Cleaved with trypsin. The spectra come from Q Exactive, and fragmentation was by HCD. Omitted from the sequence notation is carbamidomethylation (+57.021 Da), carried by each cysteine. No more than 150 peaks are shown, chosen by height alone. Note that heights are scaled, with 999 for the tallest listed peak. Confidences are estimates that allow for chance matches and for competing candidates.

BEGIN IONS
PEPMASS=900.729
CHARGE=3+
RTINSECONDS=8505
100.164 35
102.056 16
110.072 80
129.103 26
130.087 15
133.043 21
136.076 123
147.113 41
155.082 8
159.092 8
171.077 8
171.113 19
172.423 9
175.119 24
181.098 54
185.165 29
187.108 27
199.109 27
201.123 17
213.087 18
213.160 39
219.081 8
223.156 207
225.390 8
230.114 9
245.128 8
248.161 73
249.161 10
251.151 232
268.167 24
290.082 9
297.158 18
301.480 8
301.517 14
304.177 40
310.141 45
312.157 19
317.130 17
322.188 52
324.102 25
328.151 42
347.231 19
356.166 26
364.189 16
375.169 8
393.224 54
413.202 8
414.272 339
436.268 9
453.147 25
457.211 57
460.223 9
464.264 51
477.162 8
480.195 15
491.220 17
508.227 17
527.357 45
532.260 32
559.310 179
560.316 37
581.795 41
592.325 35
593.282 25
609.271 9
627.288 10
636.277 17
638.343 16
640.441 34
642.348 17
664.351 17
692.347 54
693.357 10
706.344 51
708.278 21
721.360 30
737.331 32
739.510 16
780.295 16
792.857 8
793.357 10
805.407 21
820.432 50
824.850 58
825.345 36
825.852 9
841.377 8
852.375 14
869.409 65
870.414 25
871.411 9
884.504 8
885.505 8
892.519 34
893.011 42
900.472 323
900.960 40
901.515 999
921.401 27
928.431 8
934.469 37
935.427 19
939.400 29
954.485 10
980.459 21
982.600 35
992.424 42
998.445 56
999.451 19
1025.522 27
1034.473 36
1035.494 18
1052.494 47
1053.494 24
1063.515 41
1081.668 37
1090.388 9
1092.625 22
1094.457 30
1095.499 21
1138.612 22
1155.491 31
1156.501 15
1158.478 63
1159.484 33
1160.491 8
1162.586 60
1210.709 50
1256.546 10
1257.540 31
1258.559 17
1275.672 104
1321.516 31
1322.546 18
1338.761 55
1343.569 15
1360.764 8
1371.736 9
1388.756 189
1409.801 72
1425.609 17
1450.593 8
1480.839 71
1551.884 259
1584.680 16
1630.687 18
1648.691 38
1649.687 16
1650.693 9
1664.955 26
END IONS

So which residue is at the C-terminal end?
That is lysine (K).

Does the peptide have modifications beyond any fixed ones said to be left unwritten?
Yes, as follows: oxidation on M17.

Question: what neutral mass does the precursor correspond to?
M = (m/z − 1.00728) × 3 = 2699.165 Da.

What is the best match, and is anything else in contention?
* VLYCGVCSLPTEYCEYM[Oxidation]PDVTK: 99%

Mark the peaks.
147.11 y1; 248.16 y2; 347.23 y3; 559.31 y5; 706.34 y6; 869.41 y7; 998.45 y8; 1158.48 y9; 1450.59 y11; 1648.69 y13; 824.85 y13^2; 213.16 b2; 593.28 b5; 692.35 b6; 852.38 b7; 939.40 b8; 1052.49 b9; 129.10 y1-H2O; 130.09 y1-NH3; 642.35 y6-CH4SO; 805.41 y7-CH4SO; 491.22 y8-NH3^2; 1630.69 y13-H2O; 921.40 b8-H2O; 1034.47 b9-H2O; 185.17 a2; 664.35 a6; 310.14 internal PTE-H2O; 312.16 internal PDV; 317.13 internal CGV; 328.15 internal PTE; 413.20 internal PDVT; 453.15 internal EYC; 460.22 internal VCSL; 477.16 internal CGVC; 480.20 internal YCGV; 102.06 Imm-E; 133.04 Imm-C(cam); 136.08 Imm-Y; 560.32 y5 M+1; 825.35 y13^2 M+1; 825.85 y13^2 M+2; 870.41 y7 M+1; 871.41 y7 M+2; 999.45 y8 M+1; 1053.49 b9 M+1; 1159.48 y9 M+1; 1160.49 y9 M+2; 1649.69 y13 M+1; 1650.69 y13 M+2